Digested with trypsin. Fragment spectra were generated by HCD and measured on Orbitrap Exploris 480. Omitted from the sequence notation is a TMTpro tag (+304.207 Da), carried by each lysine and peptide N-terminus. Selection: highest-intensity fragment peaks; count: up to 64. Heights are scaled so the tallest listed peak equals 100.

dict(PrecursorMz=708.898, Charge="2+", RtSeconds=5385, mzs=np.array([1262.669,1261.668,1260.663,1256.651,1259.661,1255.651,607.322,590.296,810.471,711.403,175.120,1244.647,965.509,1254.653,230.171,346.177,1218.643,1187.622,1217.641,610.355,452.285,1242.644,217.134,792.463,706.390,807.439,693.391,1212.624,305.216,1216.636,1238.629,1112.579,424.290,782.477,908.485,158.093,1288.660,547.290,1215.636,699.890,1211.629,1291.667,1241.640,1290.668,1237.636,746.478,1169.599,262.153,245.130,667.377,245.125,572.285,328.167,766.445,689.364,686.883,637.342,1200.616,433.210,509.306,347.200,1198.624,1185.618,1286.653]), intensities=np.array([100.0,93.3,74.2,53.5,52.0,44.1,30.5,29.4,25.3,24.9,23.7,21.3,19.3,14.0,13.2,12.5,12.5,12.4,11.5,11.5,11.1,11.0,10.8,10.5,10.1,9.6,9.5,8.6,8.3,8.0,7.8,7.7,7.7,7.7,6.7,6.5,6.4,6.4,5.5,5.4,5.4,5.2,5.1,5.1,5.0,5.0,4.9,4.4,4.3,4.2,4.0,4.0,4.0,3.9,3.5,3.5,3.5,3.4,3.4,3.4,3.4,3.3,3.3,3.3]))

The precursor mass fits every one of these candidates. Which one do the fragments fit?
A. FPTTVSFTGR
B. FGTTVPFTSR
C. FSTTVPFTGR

Choice B, FGTTVPFTSR.

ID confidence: 0.99
Peak identities: 175.120 = y1 +R, 262.153 = y2 +S, 607.322 = y5 +PFT, 706.390 = y6 +V, 807.439 = y7 +T, 908.485 = y8 +T, 965.509 = y9 +G, 452.285 = b1 +F, 509.306 = b2 +G, 610.355 = b3 +T, 711.403 = b4 +T, 810.471 = b5 +V, 158.093 = y1-NH3, 245.125 = y2-NH3, 346.177 = y3-NH3, 590.296 = y5-NH3, 689.364 = y6-NH3, 693.391 = b4-H2O, 792.463 = b5-H2O, 424.290 = a1, 782.477 = a5, 699.890 = precursor-H2O(2+), 433.210 = internal PFTS, 305.216 = whole tag